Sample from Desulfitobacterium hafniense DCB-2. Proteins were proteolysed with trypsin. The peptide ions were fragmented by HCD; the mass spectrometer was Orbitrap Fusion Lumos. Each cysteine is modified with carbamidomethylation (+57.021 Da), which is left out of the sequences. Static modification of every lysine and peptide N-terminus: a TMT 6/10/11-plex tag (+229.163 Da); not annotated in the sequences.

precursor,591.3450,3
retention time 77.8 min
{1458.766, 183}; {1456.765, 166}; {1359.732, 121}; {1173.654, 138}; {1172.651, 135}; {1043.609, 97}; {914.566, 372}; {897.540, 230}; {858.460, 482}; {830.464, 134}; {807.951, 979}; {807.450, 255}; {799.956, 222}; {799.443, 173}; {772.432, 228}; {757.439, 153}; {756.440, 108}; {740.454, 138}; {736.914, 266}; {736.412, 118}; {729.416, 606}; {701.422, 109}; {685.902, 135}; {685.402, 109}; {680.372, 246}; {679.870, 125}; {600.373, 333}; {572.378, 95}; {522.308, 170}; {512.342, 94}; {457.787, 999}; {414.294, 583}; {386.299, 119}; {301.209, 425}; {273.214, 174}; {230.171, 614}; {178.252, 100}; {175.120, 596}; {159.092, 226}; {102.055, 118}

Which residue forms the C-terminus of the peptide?
Arginine, symbol R.

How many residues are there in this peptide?
Residue count: 11.

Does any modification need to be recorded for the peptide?
The answer is no.

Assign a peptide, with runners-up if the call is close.
ALWEEPGKVER, probability 99%

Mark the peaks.
| m/z | ion |
|---|---|
| 175.120 | y1 |
| 914.566 | y6 |
| 457.787 | y6 2+ |
| 1043.609 | y7 |
| 522.308 | y7 2+ |
| 1172.651 | y8 |
| 679.870 | y9 2+ |
| 736.412 | y10 2+ |
| 301.209 | b1 |
| 414.294 | b2 |
| 600.373 | b3 |
| 729.416 | b4 |
| 858.460 | b5 |
| 685.402 | b8 2+ |
| 897.540 | y6-NH3 |
| 273.214 | a1 |
| 386.299 | a2 |
| 572.378 | a3 |
| 701.422 | a4 |
| 830.464 | a5 |
| 512.342 | internal PGK |
| 740.454 | internal PGKVE |
| 102.055 | immonium E |
| 159.092 | immonium W |
| 230.171 | tag ion |
| 685.902 | b8 2+ M+1 |
| 1173.654 | y8 M+1 |